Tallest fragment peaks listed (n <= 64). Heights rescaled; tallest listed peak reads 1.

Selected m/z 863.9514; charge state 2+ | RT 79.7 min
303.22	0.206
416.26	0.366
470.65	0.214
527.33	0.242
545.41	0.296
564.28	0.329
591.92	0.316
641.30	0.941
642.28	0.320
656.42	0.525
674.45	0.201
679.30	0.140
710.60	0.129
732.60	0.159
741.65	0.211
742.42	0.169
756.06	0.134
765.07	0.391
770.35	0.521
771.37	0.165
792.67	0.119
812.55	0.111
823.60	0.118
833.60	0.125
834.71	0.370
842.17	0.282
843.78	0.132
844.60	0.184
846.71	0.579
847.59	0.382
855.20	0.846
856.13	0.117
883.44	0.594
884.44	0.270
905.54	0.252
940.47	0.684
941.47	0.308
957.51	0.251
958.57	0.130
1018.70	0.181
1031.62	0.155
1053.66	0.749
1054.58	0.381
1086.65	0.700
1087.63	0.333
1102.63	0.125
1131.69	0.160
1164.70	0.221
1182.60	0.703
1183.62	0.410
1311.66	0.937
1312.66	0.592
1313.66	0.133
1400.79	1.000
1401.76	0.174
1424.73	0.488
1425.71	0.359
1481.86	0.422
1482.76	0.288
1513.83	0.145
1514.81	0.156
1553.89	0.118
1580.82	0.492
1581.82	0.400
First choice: [+57.0215]-RPNTDELGLEELGVK
Est. probability: 0.70
Competing matches: RPNTD[+57.0215]ELGLEELGVK (prob. 0.05)
Localization is not certain.
Observed mass: 1725.888 Da
Peak annotations, assuming the first:
303.22 → y3+
416.26 → y4+
527.33 → y5-H2O+ or b9++
545.41 → y5+
591.92 → b10++
641.30 → b5+
642.28 → b5+ M+1
656.42 → b11++ or y6-H2O+
674.45 → y6+
770.35 → b6+
771.37 → b6+ M+1
844.60 → y8+
855.20 → parent-H2O++
883.44 → b7+
884.44 → b7+ M+1
940.47 → b8+
941.47 → b8+ M+1
957.51 → y9+
958.57 → y9+ M+1
1053.66 → b9+
1054.58 → b9+ M+1
1086.65 → y10+
1087.63 → y10+ M+1
1182.60 → b10+
1183.62 → b10+ M+1
1311.66 → b11+
1312.66 → b11+ M+1
1424.73 → b12+
1425.71 → b12+ M+1
1481.86 → b13+
1482.76 → b13+ M+1
1513.83 → y14+
1514.81 → y14+ M+1
1580.82 → b14+
1581.82 → b14+ M+1

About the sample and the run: The sample was sourced from Staphylococcus aureus subsp. aureus str. Newman. Digestion enzyme: trypsin. Fragmentation mode: CID. Low-resolution MS/MS; allow 0.5 m/z on fragment masses.